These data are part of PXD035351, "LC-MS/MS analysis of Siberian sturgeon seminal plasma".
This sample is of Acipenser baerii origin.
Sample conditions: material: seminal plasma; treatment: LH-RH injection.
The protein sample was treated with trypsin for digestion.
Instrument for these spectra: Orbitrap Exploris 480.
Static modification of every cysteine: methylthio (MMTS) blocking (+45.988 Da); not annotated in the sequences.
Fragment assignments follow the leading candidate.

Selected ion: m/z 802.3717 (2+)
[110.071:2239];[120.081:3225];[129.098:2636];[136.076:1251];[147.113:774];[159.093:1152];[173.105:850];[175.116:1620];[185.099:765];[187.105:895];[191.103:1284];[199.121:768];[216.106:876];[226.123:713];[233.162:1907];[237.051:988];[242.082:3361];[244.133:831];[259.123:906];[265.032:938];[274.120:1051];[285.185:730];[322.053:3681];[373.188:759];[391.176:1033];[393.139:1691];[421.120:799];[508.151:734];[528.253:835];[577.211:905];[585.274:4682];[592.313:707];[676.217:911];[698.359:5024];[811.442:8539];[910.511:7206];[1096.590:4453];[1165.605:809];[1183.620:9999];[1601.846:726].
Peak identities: y1 (175.116) | y4 (528.253) | y5 (585.274) | y6 (698.359) | y7 (811.442) | y8 (910.511) | y9 (1096.590) | y10 (1183.620) | y10++ (592.313) | b2 (265.032) | b3 (322.053) | b4 (421.120) | b5 (508.151) | y3-H2O (373.188) | y10-H2O (1165.605) | b6-H2O (676.217) | int SW (274.120) | immonium H (110.071) | immonium W (159.093)
Assignment: DCGVSWVILGHSER 99%
Mods: only the fixed ones | Elemental formula: C68H106N20O21S2 | Error: +0.4 ppm | Backbone bonds with an ion: 10 of 13 | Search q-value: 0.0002 | Precursor neutral mass: 1602.729 Da